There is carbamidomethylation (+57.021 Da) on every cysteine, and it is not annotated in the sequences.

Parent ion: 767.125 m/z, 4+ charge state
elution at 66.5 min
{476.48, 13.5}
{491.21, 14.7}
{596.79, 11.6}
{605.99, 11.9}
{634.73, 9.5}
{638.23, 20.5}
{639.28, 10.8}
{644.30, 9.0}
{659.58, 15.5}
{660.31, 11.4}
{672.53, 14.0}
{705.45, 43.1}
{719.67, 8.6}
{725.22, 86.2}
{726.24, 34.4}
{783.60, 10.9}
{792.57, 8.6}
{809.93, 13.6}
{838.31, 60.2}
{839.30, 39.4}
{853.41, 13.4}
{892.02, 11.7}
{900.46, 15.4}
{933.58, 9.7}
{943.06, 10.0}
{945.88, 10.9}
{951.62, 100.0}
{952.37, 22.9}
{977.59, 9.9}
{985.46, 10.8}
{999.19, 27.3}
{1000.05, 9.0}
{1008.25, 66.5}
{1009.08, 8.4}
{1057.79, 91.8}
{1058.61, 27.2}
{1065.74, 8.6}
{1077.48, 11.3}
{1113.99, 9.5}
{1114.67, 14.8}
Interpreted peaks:
638.23,y_5
725.22,y_6 +S
838.31,y_7 +L
792.57,b_14²⁺
900.46,b_16²⁺ +TD
1008.25,b_18²⁺ +TN
1057.79,b_19²⁺ +V
1113.99,b_20²⁺ +I
783.60,b_14-H2O²⁺
999.19,b_18-H2O²⁺
491.21,y_4 or b_4
639.28,y_5 M+1
726.24,y_6 M+1
839.30,y_7 M+1
Ranking:
1. VLYDAEISQIHQSVTDTNVILSM[Oxidation]DNSR selected as M+1	probable
Formula: C129H210N36O48S | Monoisotopic mass: 3063.4819 Da | Share of listed intensity explained: 53% | Backbone bonds with an ion: 7 of 26 | Observed mass: 3064.471 Da (M+1 peak) | Order taken from the database: V1-V14, T15-D16, T17-N18, M23-R27

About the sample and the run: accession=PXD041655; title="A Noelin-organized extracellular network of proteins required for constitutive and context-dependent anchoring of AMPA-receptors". Species in the dataset: Mus musculus and Rattus norvegicus. Brain membranes solubilized in ComplexioLyte buffers, immunoprecipitated, run briefly on SDS-PAGE, silver-stained lanes cut into 2-3 sections, in-gel trypsin digestion; nanoLC C18 acetic acid/acetonitrile gradient, Orbitrap Elite positive mode, top-10 CID. Conditions of this sample: method: Orbitrap Elite, nanoLC-MS/MS, CID top-10, positive; genotype: Noelin-1/2/3 triple knockout; treatment: affinity purification with anti-GluA1-4 antibody mix. Digestion enzyme: trypsin. Acquired with CID fragmentation. MS2 resolution: low (0.5 m/z tolerance).